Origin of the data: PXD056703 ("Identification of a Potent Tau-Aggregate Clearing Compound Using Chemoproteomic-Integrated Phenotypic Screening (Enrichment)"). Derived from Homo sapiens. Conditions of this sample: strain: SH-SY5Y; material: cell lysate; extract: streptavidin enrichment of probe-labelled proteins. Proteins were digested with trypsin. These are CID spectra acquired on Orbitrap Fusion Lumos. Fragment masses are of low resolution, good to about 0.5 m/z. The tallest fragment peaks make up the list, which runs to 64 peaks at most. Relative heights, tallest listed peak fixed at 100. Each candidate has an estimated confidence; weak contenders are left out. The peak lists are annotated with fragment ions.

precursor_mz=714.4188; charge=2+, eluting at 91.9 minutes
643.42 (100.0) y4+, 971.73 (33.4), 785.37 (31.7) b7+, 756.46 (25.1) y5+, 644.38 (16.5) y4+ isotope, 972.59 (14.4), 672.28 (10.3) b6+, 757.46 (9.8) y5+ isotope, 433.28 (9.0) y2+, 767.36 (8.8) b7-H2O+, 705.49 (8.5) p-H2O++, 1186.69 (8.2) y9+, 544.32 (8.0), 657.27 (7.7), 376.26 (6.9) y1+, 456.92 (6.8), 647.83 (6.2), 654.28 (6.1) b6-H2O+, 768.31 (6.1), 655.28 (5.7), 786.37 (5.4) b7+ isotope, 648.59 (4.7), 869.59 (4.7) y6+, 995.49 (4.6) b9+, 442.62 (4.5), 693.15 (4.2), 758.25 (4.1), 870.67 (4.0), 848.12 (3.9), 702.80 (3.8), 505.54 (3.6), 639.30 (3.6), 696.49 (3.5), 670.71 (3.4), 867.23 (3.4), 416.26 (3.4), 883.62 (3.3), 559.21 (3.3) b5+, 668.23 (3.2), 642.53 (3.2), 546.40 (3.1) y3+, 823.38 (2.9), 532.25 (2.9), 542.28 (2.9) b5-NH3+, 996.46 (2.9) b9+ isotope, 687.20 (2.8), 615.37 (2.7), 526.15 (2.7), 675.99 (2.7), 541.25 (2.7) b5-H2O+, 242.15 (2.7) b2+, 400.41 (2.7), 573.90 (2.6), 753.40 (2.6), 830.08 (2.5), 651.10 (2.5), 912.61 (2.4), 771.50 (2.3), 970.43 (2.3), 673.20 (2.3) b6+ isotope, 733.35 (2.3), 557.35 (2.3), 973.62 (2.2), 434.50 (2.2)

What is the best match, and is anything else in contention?
LQSDDILPLGK(+229.16), high

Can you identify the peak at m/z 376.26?
What appears at m/z 376.26 is y1+, namely the last residue (K), charge 1+.

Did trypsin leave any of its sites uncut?
Zero.